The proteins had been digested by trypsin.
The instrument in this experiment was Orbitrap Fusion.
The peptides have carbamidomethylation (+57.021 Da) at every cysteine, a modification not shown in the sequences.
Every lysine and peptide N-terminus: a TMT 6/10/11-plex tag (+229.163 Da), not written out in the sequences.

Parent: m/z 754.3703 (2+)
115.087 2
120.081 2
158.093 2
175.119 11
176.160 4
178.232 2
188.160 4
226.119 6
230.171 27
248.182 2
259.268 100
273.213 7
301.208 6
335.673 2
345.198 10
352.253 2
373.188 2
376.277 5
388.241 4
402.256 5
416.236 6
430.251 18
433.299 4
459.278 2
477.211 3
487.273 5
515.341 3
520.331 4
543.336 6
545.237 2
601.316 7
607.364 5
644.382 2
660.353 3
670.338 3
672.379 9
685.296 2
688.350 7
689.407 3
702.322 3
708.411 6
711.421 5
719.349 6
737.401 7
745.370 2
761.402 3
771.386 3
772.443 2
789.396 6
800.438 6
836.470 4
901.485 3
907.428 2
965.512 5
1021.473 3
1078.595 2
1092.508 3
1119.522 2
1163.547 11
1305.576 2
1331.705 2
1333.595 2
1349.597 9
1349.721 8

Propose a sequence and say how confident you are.
DAANSTPQFGDR [99%]

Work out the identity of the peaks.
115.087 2 ?
120.081 2 immonium F
158.093 2 y1-NH3
175.119 11 y1
176.160 4 ?
178.232 2 ?
188.160 4 ?
226.119 6 ?
230.171 27 cleaved tag
248.182 2 ?
259.268 100 ?
273.213 7 ?
301.208 6 ?
335.673 2 ?
345.198 10 b1
352.253 2 ?
373.188 2 internal PQF
376.277 5 ?
388.241 4 a2
402.256 5 ?
416.236 6 b2
430.251 18 ?
433.299 4 ?
459.278 2 a3
477.211 3 y4-NH3
487.273 5 b3
515.341 3 ?
520.331 4 ?
543.336 6 ?
545.237 2 internal PQFGD
601.316 7 b4
607.364 5 ?
644.382 2 ?
660.353 3 a5
670.338 3 b5-H2O
672.379 9 ?
685.296 2 ?
688.350 7 b5
689.407 3 ?
702.322 3 y6-NH3
708.411 6 ?
711.421 5 ?
719.349 6 y6
737.401 7 ?
745.370 2 p-H2O 2+
761.402 3 a6
771.386 3 b6-H2O
772.443 2 ?
789.396 6 b6
800.438 6 ?
836.470 4 ?
901.485 3 ?
907.428 2 y8
965.512 5 ?
1021.473 3 y9
1078.595 2 ?
1092.508 3 y10
1119.522 2 ?
1163.547 11 y11
1305.576 2 ?
1331.705 2 ?
1333.595 2 ?
1349.597 9 ?
1349.721 8 ?
Apparently also in the isolation window: AEIEQTSSGK (2+), giving 376.28 [y1] | 430.25 [b2] | 433.30 [y2] | 520.33 [y3] | 543.34 [b3] | 607.36 [y4] | 672.38 [b4] | 708.41 [y5] | 800.44 [b5] | 836.47 [y6] | 901.49 [b6] | 965.51 [y7] | 1078.60 [y8]